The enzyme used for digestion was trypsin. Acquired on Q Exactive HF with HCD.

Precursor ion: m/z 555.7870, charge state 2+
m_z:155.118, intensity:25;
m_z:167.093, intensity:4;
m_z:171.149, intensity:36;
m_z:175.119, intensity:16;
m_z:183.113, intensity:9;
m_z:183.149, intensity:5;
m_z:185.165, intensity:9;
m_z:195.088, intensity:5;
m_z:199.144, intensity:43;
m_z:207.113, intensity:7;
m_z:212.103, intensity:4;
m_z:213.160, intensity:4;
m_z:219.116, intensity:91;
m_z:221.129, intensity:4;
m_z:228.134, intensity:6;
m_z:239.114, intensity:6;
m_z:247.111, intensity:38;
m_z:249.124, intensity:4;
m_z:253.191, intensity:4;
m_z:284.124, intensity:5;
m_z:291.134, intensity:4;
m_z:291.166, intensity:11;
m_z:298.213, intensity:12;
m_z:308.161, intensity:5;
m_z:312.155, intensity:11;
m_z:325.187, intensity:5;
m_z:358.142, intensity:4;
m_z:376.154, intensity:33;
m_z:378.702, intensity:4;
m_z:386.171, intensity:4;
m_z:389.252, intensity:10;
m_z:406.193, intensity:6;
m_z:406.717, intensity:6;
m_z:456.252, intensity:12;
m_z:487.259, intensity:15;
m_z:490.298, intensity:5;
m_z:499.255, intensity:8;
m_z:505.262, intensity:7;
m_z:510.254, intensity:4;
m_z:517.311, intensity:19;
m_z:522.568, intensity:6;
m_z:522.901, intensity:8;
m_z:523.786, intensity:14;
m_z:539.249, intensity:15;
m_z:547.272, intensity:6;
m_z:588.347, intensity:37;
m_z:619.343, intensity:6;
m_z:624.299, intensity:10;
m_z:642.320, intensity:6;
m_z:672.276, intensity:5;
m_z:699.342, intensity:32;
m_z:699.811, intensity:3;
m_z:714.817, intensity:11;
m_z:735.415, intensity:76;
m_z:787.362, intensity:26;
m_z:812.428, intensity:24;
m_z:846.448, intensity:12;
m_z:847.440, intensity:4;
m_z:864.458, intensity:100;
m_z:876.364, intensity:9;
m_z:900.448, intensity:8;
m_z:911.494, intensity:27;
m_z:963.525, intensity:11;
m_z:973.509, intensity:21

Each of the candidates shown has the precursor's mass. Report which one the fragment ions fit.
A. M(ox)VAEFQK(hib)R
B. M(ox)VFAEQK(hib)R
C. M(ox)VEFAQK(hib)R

C = M(ox)VEFAQK(hib)R. Matched b and y ion counts: 6 for A, 6 for B and 9 for C.

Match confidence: very likely, 90%
Peak assignments:
y1 175.119
y2 389.252
y3 517.311
y4 588.347
y5 735.415
y6 864.458
y7 963.525
b2 247.111
b3 376.154
y6-18 846.448
b2-64 183.113
b3-64 312.155
b3-18 358.142
a2 219.116
prec-64^2+ 523.786
prec-17^2+ 547.272